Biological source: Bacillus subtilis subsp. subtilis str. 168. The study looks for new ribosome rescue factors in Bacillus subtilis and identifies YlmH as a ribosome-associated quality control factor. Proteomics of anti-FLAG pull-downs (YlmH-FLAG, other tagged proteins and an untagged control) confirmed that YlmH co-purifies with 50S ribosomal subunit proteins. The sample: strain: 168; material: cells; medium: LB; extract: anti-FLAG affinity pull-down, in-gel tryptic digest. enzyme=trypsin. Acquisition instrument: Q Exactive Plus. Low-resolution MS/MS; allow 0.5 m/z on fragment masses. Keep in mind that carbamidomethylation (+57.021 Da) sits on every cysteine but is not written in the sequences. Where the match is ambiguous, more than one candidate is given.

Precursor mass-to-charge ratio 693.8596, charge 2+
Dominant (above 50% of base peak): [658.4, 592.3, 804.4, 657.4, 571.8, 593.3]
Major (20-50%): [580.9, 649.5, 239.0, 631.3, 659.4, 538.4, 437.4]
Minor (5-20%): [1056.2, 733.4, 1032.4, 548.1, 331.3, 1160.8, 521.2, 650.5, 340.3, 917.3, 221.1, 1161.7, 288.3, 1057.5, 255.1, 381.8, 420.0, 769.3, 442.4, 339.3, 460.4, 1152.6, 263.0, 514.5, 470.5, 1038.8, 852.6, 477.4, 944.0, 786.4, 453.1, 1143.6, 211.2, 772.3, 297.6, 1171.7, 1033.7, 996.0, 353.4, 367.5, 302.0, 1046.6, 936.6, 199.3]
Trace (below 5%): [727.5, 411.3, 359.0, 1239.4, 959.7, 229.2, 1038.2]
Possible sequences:
#1 LLQDIADGTEPSK	99%
Modifications: none; Chemical formula: C59H99N15O23; Calculated monoisotopic mass: 1385.7038 Da; Precursor mass error: +0.6 ppm
Interpreted peaks: 199.3 (a2+), 331.3 (y3+), 442.4 (a4+ or y4-H2O+), 460.4 (y4+), 470.5 (b4+), 571.8 (y11-H2O++), 580.9 (y11++), 733.4 (y7+), 769.3 (b7+), 786.4 (y8-H2O+), 804.4 (y8+), 917.3 (y9+), 1032.4 (y10+), 1143.6 (y11-NH3+), 1160.8 (y11+), 1161.7 (y11+ isotope)